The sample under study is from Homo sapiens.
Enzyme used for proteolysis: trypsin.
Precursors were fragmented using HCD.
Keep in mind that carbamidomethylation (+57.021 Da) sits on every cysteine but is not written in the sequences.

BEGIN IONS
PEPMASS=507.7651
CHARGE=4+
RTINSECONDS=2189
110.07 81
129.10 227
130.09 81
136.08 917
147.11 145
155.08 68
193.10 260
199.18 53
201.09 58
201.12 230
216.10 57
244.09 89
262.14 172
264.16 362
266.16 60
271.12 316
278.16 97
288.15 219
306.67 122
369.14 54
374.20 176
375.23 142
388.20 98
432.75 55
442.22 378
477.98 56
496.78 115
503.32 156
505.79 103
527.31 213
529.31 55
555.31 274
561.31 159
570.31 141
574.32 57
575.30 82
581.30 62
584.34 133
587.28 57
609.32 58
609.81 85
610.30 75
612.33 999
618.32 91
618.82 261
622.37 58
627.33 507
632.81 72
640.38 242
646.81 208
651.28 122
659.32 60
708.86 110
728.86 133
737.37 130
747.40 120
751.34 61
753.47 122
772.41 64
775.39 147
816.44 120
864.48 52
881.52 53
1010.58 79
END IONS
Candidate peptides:
* MRPGLGYNEEQIHKLDK (confident)
Modified residues: none
Chemical formula: C88H142N26O27S
Matched intensity: 75%
Backbone bonds with an ion: 14 of 16
Protein match: Inhibitor of nuclear factor kappa-B kinase subunit epsilon (IKBKE, Q14164)
Residues: 562-578
Taxon: Homo sapiens
Residues the ladder does not order: M1-R2, P3-G4
Fragment ions: 612.33 [b6]; 136.08 [immonium Y]; 627.33 [y10++]; 442.22 [b4]; 271.12 [b2-NH3]; 555.31 [b5]; 618.82 [y10-NH3++]; 640.38 [y5]; 129.10 [y1-H2O]; 288.15 [b2]; 527.31 [a5]; 262.14 [y2]; 561.31 [y9-H2O++]; 503.32 [y4]; 775.39 [b7]; 147.11 [y1]; 375.23 [y3]; 570.31 [y9++]; 728.86 [y12-NH3++]; 584.34 [a6]; 737.37 [y12++]; 753.47 [y6]; 306.67 [b6++]; 747.40 [a7]; 496.78 [y8-H2O++]; 708.86 [y11++]; 505.79 [y8++]; 388.20 [b7++]; 278.16 [b5++]; 618.32 [y10-H2O++]; 244.09 [internal NE]; 130.09 [y1-NH3]; 110.07 [immonium H]; 1010.58 [y8]; 155.08 [internal PG]; 266.16 [internal HK]; 622.37 [y5-H2O]; 216.10 [internal NE-CO]; 432.75 [y7-NH3++]; 881.52 [y7]